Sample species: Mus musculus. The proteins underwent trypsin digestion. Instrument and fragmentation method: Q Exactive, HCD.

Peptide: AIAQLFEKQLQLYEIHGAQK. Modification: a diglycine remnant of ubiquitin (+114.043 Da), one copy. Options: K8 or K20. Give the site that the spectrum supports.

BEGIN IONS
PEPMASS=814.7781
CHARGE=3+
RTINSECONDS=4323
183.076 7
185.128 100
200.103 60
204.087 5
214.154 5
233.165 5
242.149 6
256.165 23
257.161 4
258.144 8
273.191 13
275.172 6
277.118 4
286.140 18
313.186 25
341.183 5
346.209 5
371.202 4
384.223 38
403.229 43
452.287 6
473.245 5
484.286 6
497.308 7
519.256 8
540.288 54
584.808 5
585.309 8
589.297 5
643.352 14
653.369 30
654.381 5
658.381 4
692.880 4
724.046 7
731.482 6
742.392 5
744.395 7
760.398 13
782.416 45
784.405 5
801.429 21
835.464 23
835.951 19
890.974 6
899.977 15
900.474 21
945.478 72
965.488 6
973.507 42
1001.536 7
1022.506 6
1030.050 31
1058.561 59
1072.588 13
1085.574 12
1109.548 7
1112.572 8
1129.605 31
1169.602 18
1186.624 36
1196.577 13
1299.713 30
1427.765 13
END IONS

It is on K8, making the peptide AIAQLFEK(gg)QLQLYEIHGAQK. Judged by y5 at 540.288, y8 at 945.478 and y9 at 1058.561, the fit is to K8 and not to K20.

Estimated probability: 0.99
Peaks accounted for:
185.128  b2
945.478  y8
200.103  internal-AQ
1058.561  y9
540.288  y5
782.416  y7
403.229  y4
973.507  y15++
384.223  b4
1186.624  y10
1129.605  y18++
1030.050  y16++
1299.713  y11
653.369  y6
313.186  internal-IAQ
256.165  b3
835.464  y13++
900.474  y14++ isotope
1169.602  y10-NH3
899.977  y14++
1427.765  y12
1085.574  y17-NH3++
585.309  y10-NH3++
519.256  internal-FEK(gg)
258.144  y2-NH3
497.308  b5
275.172  y2
890.974  y14-H2O++
484.286  internal-K(gg)QL
242.149  internal-QL
214.154  internal-QL-CO
584.808  y10-H2O++
473.245  y8++
346.209  y3
257.161  y2-H2O
371.202  internal-K(gg)Q
277.118  internal-FE
692.880  b11++